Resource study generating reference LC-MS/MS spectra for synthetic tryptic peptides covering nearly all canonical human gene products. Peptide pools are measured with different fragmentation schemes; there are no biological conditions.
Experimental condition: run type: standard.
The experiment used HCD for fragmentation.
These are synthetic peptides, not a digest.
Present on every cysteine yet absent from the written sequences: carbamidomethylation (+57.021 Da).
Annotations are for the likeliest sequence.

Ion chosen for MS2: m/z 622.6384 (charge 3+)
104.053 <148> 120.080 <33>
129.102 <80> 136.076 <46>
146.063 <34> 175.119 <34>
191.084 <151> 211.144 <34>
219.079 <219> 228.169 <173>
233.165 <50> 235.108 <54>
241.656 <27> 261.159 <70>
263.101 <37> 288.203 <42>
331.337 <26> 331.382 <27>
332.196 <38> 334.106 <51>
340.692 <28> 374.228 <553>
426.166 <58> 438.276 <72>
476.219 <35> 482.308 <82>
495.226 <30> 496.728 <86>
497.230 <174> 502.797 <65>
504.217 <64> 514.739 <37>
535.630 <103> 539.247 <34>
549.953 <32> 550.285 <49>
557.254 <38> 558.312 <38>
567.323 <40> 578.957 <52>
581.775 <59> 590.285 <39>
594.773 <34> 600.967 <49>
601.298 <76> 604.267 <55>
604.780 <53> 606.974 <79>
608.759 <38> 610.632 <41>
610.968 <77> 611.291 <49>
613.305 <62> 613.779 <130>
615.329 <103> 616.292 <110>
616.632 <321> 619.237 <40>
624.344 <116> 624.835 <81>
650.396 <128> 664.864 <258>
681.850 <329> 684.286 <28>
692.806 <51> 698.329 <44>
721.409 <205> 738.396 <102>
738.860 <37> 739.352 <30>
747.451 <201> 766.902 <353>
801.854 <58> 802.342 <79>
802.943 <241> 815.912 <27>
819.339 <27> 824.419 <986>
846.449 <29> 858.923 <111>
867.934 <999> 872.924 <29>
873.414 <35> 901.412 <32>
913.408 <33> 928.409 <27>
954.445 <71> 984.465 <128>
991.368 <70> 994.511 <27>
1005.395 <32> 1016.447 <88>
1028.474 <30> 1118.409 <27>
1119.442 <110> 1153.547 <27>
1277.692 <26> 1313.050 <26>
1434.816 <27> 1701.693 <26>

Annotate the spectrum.
867.934 y16^2+, 824.419 y15^2+, 374.228 y7^2+, 766.902 y14^2+, 681.850 y12^2+, 616.632 precursor-H2O^3+, 219.079 b2, 747.451 y7, 191.084 a2, 104.053 M immonium, 650.396 y6, 624.344 y11^2+, 858.923 y16-H2O^2+, 615.329 y11-H2O^2+, 738.396 y13^2+, 482.308 y4, 438.276 y8^2+, 991.368 b9, 502.797 y9^2+, 504.217 b5, 578.957 y16^3+, 692.806 b13^2+, 334.106 b3, 288.203 y2, 567.323 y10^2+, 619.237 b6, 558.312 y10-H2O^2+, 608.759 b11^2+, 476.219 a5, 211.144 internal PL, 175.119 y1, 684.286 b13-NH3^2+, 815.912 y15-NH3^2+, 241.656 y4^2+

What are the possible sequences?
MSDGLDNEEKPPAPPLR
How sure: high, 99%